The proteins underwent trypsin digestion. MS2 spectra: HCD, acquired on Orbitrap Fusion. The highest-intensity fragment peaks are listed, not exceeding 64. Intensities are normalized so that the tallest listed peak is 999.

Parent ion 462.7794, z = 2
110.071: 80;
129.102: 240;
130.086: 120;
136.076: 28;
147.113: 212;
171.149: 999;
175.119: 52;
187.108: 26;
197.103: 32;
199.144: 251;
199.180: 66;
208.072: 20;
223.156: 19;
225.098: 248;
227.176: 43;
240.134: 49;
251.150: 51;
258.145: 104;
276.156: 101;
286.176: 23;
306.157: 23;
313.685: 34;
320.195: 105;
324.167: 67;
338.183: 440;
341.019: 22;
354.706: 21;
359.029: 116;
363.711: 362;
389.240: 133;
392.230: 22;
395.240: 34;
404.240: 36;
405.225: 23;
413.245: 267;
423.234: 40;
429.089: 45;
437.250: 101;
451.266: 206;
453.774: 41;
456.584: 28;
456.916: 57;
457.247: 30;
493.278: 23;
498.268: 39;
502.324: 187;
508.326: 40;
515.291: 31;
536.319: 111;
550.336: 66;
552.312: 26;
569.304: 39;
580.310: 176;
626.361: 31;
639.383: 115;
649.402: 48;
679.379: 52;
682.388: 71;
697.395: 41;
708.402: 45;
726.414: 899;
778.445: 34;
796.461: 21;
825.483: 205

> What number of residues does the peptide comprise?
Its length is 8 residues.

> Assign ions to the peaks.
110.071 imm. H
129.102 y1-H2O
130.086 y1-NH3
147.113 y1
171.149 a2
187.108 internal VS
197.103 internal SH-CO
199.144 b2
199.180 internal LI-CO
223.156 internal HL-CO
225.098 internal SH
227.176 internal LI
251.150 internal HL
258.145 y2-H2O
276.156 y2
286.176 b3
306.157 internal VSH-H2O
320.195 y5 2+
324.167 internal VSH
338.183 internal SHL
354.706 y6-H2O 2+
363.711 y6 2+
389.240 y3
395.240 a4
404.240 y7-H2O 2+
405.225 b4-H2O
413.245 y7 2+
423.234 b4
437.250 internal VSHL
451.266 internal SHLI
453.774 precursor-H2O 2+
493.278 internal HLIE
502.324 y4
508.326 a5
536.319 b5
639.383 y5
649.402 b6
708.402 y6-H2O
726.414 y6
778.445 b7
825.483 y7

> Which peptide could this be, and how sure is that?
VVSHLIEK (confidence 99%)

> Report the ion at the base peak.
Peak m/z 171.149 -> a2: the first 2 residues (VV), charge 1+, minus CO.

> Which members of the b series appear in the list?
b2, b3, b4, b5, b6 and b7.

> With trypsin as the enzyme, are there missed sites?
None present.

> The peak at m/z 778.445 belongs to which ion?
m/z 778.445 corresponds to b7, i.e. the first 7 residues (VVSHLIE), charge 1+.